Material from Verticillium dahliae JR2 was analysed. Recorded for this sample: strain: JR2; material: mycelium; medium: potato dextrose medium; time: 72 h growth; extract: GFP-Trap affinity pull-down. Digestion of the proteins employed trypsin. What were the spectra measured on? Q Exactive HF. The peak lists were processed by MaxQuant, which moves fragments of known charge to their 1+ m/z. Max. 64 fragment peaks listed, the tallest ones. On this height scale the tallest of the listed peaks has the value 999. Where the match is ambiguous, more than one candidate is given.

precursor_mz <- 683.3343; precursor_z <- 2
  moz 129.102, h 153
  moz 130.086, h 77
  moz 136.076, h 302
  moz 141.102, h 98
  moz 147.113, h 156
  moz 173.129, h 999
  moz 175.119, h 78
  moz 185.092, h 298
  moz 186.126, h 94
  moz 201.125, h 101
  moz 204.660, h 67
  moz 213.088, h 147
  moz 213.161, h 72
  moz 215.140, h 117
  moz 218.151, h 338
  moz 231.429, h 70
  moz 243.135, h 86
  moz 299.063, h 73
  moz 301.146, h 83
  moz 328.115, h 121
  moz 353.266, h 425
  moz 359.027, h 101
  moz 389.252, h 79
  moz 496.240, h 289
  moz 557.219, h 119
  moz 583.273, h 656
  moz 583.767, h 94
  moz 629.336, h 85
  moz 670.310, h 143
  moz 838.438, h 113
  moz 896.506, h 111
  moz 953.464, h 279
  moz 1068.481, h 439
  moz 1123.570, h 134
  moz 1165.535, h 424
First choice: SLPDDTQIYDAK
Confidence: strong
Modifications: none | Chemical formula: C59H92N14O23 | Monoisotopic mass: 1364.6460 Da | Precursor mass error: +5.9 ppm | Backbone bonds with an ion: 7 of 11 | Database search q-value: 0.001
What each peak is: 147.11: y1; 218.15: y2; 496.24: y4; 838.44: y7; 953.46: y8; 1068.48: y9; 1165.54: y10; 583.27: y10^2; 201.13: b2; 129.10: y1-H2O; 130.09: y1-NH3; 173.13: a2; 185.09: int PD-CO; 213.09: int PD; 328.12: int PDD; 557.22: int PDDTQ; 670.31: int PDDTQI; 136.08: imm(Y)